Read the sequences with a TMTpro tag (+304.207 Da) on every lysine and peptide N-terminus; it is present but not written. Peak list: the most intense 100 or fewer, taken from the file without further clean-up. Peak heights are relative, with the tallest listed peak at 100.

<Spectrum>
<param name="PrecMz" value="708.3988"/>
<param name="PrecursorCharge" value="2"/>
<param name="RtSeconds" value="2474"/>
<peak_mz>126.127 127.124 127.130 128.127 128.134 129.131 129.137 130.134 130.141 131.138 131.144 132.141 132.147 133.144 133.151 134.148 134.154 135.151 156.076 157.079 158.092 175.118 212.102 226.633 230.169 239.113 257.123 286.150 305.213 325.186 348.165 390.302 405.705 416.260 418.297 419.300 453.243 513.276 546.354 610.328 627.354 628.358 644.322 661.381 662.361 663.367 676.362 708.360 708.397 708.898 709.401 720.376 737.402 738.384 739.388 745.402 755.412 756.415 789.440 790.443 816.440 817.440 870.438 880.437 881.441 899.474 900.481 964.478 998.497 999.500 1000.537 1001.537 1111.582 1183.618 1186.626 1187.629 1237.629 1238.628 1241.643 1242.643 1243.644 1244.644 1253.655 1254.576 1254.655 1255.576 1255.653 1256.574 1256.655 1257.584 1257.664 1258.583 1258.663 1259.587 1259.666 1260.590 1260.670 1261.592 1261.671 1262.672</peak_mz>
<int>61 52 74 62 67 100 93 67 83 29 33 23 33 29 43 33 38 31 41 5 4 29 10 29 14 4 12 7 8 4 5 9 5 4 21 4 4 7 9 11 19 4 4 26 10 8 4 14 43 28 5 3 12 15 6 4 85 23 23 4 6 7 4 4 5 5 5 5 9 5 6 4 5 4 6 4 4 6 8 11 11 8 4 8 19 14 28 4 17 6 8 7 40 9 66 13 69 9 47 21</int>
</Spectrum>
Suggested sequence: LQDQPNIQR
How sure: secure
Also possible: none found
PTMs: only the fixed ones; Calculated mass: 1414.7853 Da; Matched intensity: 67%; Backbone bonds with an ion: 6 of 8; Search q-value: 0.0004; Protein: Pregnancy zone protein (Pzp, Q61838); Protein's organism: Mus musculus; Residues whose order the peaks leave open: P5-N6, I7-Q8
Assignments:
129.131 → reporter
129.137 → reporter
755.412 → y6+
130.141 → reporter
127.130 → reporter
130.134 → reporter
128.134 → reporter
128.127 → reporter
126.127 → reporter
127.124 → reporter
133.151 → reporter
708.397 → parent++
134.154 → reporter
134.148 → reporter
132.147 → reporter
131.144 → reporter
135.151 → reporter
175.118 → y1+
131.138 → reporter
133.144 → reporter
708.898 → parent++ 13C
661.381 → b3+
789.440 → b4+
132.141 → reporter
756.415 → y6+ 13C
418.297 → b1+
627.354 → y5+
738.384 → y6-NH3+
610.328 → y5-NH3+
998.497 → y8+
390.302 → a1+
546.354 → b2+
305.213 → whole tag
286.150 → y2-NH3+
513.276 → y4-NH3+
1000.537 → b6+
739.388 → y6-NH3+ 13C
709.401 → parent++ 13C2
999.500 → y8+ 13C
325.186 → internal PNI
870.438 → y7+
416.260 → y3+
1001.537 → b6+ 13C
790.443 → b4+ 13C
419.300 → b1+ 13C
628.358 → y5+ 13C
158.092 → y1-NH3+
453.243 → internal QPNI

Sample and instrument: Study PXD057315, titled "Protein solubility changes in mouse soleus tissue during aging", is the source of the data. The sample comes from Mus musculus. Experimental condition: run type: fraction series; material: soleus muscle; fraction: 54. The proteins had been digested by trypsin. How were the spectra acquired? On Orbitrap Exploris 480, using HCD.